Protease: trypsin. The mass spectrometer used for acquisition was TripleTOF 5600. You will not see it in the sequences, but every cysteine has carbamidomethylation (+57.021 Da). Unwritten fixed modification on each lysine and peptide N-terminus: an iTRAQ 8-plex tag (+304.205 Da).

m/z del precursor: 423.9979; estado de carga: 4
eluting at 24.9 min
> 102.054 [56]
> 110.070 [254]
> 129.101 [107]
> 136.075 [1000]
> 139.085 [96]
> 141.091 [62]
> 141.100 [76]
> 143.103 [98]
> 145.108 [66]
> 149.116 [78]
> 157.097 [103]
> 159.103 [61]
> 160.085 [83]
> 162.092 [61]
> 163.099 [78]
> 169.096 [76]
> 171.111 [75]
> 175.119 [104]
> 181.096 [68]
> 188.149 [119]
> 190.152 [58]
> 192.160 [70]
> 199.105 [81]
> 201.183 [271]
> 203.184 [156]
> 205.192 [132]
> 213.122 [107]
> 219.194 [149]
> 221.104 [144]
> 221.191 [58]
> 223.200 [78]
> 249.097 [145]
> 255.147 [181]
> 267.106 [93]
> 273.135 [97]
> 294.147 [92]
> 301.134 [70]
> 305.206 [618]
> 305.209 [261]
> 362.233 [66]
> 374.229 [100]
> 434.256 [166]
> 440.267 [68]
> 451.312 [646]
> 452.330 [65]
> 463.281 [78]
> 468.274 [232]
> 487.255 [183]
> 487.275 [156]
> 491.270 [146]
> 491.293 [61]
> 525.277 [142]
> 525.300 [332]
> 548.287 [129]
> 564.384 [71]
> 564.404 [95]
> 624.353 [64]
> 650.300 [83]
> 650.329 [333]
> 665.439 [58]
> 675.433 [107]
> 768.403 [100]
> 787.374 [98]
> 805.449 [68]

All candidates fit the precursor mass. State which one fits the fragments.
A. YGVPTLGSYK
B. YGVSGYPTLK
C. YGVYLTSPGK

YGVSGYPTLK (B).

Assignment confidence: confident
Assigned peaks: 136.075 -> imm Y; 451.312 -> y1; 525.300 -> b2; 305.209 -> whole tag; 468.274 -> b1; 768.403 -> b5; 564.404 -> y2; 463.281 -> y5^2; 624.353 -> b3; 665.439 -> y3